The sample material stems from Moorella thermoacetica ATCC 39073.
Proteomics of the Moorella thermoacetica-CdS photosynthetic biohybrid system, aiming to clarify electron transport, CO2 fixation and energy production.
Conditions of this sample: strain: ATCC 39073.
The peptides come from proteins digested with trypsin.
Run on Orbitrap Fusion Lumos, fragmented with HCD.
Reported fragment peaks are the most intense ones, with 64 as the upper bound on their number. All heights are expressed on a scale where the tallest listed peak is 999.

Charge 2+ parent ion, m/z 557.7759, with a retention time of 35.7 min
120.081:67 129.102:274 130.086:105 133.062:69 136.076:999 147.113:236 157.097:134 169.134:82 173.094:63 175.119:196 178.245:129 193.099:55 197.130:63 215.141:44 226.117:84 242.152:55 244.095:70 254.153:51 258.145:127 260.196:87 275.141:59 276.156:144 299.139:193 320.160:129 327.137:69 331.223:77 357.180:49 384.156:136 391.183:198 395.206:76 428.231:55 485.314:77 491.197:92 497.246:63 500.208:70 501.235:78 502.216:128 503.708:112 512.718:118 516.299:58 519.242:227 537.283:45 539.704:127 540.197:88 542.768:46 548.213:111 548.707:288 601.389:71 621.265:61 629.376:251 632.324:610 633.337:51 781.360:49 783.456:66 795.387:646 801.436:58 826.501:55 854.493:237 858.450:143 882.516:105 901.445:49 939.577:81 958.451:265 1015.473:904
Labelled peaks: y(1) +K 147.113 | y(2) +E 276.156 | y(3) +D 391.183 | y(4) +Q 519.242 | y(5) +L 632.324 | y(6) +Y 795.387 | y(7) +Y 958.451 | y(8) +G 1015.473 | b(2) +VG 157.097 | b(3) +Y 320.160 | y(1)-NH3 130.086 | y(2)-H2O 258.145 | y(4)-H2O 501.235 | y(4)-NH3 502.216 | a(2) 129.102 | int LQ 242.152 | int QD 244.095 | int GYY 384.156 | immonium Y 136.076
Top hit: VGYYLQDEK
Probability: 99%
Modified residues: none
Molecular formula: C51H75N11O17
Intensity explained: 57%
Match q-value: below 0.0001
Source protein: PPC domain-containing protein (Moth_1110, Q2RJG5)
Location: 56-64
Protein's organism: Moorella thermoacetica
Measured neutral mass: 1113.537 Da